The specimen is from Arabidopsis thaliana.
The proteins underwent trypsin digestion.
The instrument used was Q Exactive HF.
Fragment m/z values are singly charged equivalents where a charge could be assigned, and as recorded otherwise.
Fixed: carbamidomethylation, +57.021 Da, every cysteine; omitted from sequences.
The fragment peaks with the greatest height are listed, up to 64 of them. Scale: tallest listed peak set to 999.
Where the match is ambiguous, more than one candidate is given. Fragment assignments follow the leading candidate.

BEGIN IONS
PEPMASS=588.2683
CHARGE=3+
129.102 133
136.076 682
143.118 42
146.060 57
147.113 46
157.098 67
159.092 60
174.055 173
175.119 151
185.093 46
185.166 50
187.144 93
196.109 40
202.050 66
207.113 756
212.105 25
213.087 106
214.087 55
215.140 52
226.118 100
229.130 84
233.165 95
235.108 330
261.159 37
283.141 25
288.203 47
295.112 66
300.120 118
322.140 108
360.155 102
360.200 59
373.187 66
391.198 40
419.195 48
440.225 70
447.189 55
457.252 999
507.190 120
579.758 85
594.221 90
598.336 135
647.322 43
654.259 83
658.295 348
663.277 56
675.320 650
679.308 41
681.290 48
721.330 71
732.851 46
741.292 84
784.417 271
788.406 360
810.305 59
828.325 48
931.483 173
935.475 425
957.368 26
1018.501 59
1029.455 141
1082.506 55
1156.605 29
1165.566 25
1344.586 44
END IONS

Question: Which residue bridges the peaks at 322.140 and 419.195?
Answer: The gap comes to 97.055. The residue that fits is proline (P), residue mass 97.053.

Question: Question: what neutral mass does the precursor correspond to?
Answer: 1761.783 Da, found by subtracting 1.00728 from the m/z and multiplying the difference by 3.

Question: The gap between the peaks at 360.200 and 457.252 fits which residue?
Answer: The residue mass of proline (P) is 97.053, which matches the gap of 97.052.

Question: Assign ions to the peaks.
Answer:
m/z 175.12: y1
m/z 360.20: y3
m/z 457.25: y4
m/z 229.13: y4(2+)
m/z 675.32: y5
m/z 788.41: y6
m/z 935.48: y7
m/z 1082.51: y8
m/z 721.33: y11(2+)
m/z 235.11: b2
m/z 322.14: b3
m/z 419.20: b4
m/z 681.29: b6
m/z 828.33: b7
m/z 440.23: y4-NH3
m/z 658.30: y5-NH3
m/z 663.28: b6-H2O
m/z 810.31: b7-H2O
m/z 207.11: a2
m/z 391.20: a4
m/z 157.10: int SP-CO
m/z 185.09: int SP
m/z 212.11: int PN
m/z 213.09: int PD
m/z 233.17: int FI-CO
m/z 261.16: int FI
m/z 283.14: int PNA
m/z 295.11: int FM[Oxidation]
m/z 300.12: int SPD
m/z 360.16: int PDF
m/z 447.19: int SPDF
m/z 507.19: int PDFM[Oxidation]
m/z 654.26: int PDFM[Oxidation]F
m/z 136.08: immonium Y
m/z 159.09: immonium W

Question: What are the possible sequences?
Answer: AYSPDFM[Oxidation]FIW[Dioxidation]PNAR
Match confidence: probable, 90%

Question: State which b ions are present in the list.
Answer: b2, b3, b4, b6 and b7.